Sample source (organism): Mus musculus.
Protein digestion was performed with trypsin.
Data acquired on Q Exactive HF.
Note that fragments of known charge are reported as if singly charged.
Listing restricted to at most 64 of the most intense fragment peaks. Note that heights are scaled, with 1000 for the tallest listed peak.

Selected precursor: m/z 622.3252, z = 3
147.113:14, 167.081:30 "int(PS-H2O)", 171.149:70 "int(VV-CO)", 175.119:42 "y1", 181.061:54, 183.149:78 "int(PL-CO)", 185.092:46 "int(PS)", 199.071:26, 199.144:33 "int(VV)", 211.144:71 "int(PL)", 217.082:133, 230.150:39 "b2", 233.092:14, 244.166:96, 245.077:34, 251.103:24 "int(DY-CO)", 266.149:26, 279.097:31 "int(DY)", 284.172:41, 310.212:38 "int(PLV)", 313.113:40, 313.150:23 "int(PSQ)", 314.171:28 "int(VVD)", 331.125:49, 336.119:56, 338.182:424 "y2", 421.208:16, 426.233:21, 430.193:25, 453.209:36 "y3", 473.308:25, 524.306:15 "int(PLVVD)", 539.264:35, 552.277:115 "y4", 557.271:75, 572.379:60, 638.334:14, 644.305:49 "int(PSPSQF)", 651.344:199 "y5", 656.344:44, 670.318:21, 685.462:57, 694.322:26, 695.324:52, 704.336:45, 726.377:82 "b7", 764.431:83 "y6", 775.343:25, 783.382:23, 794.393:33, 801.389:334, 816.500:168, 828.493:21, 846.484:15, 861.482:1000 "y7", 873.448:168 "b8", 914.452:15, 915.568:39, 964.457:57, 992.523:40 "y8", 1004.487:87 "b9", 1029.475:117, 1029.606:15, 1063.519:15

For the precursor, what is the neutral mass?
1863.954 Da, found by subtracting 1.00728 from the m/z and multiplying the difference by 3.

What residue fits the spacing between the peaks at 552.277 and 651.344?
Observed difference: 99.067. Matching residue: valine (V). Residue mass: 99.068.

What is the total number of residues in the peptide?
16 amino acid residues.

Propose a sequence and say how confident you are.
* TKPSPSQFMPLVVDYR [99%]

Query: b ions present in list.
b2, b7, b8 and b9.

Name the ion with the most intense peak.
It is y7 at m/z 861.482: the last 7 residues (PLVVDYR), charge 1+.